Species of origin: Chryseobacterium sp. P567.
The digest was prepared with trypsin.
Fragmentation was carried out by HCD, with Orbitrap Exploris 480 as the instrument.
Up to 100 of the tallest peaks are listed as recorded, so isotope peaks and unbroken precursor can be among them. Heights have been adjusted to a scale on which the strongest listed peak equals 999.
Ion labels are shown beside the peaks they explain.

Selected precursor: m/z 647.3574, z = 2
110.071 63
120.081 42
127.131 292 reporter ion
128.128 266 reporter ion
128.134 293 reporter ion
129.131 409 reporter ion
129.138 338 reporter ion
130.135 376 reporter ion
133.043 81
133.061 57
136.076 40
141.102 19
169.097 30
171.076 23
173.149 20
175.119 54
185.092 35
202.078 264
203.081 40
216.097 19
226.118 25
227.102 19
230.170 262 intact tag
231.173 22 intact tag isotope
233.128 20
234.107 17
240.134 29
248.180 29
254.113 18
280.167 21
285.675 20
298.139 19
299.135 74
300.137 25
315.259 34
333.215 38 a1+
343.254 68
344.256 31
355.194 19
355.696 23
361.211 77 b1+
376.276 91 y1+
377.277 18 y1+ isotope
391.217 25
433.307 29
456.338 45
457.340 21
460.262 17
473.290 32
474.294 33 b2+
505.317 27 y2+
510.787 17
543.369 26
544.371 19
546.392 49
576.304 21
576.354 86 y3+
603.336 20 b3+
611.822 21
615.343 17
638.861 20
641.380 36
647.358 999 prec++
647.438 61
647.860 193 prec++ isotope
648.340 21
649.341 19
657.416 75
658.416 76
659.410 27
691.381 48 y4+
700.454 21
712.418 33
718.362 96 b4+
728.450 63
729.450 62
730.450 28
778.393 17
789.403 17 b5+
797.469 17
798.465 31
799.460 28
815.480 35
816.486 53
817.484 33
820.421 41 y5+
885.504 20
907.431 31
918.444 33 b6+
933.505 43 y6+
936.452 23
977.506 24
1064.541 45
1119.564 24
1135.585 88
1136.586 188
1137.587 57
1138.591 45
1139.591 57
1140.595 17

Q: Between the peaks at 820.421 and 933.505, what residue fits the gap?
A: For a gap of 113.084, the match is leucine or isoleucine (L/I), with residue mass 113.084.

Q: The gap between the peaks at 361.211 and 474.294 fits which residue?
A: Subtraction gives 113.083, which matches the residue mass of leucine or isoleucine (L/I) (113.084).

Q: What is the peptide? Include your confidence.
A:
- [+229.1629]-MIEDAEK[+229.1629] - very high, 99%

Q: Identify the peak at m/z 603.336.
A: You are looking at b3+ at m/z 603.336, which corresponds to the first 3 residues (MIE), charge 1+.

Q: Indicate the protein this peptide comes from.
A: Pyridoxal-phosphate dependent enzyme (EU348_04150, A0A411DJ69, Chryseobacterium indologenes), residues 52 to 58; the same sequence is also encoded elsewhere (other genes: 3).